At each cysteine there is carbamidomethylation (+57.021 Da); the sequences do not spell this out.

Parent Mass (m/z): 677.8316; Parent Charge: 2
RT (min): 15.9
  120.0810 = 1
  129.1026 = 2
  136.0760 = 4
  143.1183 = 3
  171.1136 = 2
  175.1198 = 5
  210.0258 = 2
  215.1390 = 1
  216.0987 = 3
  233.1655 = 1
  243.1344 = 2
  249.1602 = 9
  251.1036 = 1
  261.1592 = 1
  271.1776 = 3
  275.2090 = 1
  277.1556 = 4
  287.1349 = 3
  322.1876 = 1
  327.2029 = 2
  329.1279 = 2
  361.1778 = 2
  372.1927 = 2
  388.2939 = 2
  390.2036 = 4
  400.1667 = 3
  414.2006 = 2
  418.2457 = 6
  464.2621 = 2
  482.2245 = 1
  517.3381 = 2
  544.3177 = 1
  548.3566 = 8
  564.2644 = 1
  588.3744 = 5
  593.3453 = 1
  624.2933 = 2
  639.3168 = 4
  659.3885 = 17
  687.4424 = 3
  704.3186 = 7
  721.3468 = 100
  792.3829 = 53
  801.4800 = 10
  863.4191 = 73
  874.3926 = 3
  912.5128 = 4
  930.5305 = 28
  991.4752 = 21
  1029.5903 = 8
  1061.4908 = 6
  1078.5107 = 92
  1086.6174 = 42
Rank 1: LYSQAAPCAAFR
Posterior probability: 99%
Modifications: only the fixed ones; Elemental formula: C60H91N17O17S; Calculated monoisotopic mass: 1353.6500 Da; Bonds covered: 9 of 11; Species: Toxoplasma gondii; Precursor neutral mass: 1353.649 Da
Peak identities: immonium F at 120.0810, immonium Y at 136.0760, y1 at 175.1198, internal SQ at 216.0987, a2 at 249.1602, internal YS at 251.1036, b2 at 277.1556, internal SQA at 287.1349, y2 at 322.1876, internal APC at 329.1279, y6++ at 361.1778, internal AAPC at 400.1667, y4 at 464.2621, y5 at 624.2933, y6-NH3 at 704.3186, y6 at 721.3468, y7 at 792.3829, y8 at 863.4191, y9 at 991.4752, y10-NH3 at 1061.4908, y10 at 1078.5107

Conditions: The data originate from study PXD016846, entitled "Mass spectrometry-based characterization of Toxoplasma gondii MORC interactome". Species listed for the study: Toxoplasma gondii RH and Toxoplasma gondii PRU. Recorded for this sample: genotype: HA-Flag-tagged MORC, ku80 knockout; material: parasite cell extract, affinity purified eluate gel band; treatment: anti-FLAG pull-down of MORC. Proteolysis: trypsin.